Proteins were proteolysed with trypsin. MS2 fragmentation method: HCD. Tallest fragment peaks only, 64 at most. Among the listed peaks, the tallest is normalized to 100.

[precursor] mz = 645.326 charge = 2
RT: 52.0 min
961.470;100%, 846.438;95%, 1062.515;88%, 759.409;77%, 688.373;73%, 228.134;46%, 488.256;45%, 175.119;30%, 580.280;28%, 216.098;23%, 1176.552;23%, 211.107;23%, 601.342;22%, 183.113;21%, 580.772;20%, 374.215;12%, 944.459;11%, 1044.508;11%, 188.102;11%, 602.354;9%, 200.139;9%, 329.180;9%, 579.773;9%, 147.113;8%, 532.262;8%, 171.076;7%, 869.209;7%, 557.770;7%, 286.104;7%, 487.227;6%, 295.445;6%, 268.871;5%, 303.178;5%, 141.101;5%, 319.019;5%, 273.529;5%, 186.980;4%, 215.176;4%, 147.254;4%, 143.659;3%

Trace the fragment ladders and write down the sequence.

Neutral precursor mass: 1288.637 Da, from m/z 645.326 at charge 2+.

Take water plus a proton (19.018) as the start and read the y series from the C-terminus:
y1 175.119: +156.101 = R
y2 303.178: +128.059 = Q
y3 374.215: +71.037 = A
y4 488.256: +114.041 = N
y5 601.342: +113.086 = L/I
y6 688.373: +87.031 = S
y7 759.409: +71.036 = A
y8 846.438: +87.029 = S
y9 961.470: +115.032 = a mass that would fit D
y10 1062.515: +101.045 = T
y11 1176.552: +114.037 = N
Whole peptide (MH+) minus the last y ion: 113.09 = L/I

The b series is read from the N-terminus and starts from a proton (1.007):
b2 228.134: +227.127 = possibly A + R, or L/I + N, or Q + V (order not shown)
b3 329.180: +101.046 = T

Together the steps give LNT[115.032 Da]SASLNAQR, with each open stretch written as its mass. L is written for L/I.

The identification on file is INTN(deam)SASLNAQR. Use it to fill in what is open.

115.032: N(deam), 115.027 by calculation
Calculated mass 1288.637 Da; observed 1288.637 Da.

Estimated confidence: very high
Explained peaks:
m/z 175.119: y1
m/z 188.102: int NT-CO
m/z 200.139: a2
m/z 211.107: b2-NH3
m/z 216.098: int NT
m/z 228.134: b2
m/z 303.178: y2
m/z 329.180: b3
m/z 374.215: y3
m/z 488.256: y4
m/z 579.773: y11-H2O++
m/z 601.342: y5
m/z 688.373: y6
m/z 759.409: y7
m/z 846.438: y8
m/z 961.470: y9
m/z 1044.508: y10-H2O
m/z 1062.515: y10
m/z 1176.552: y11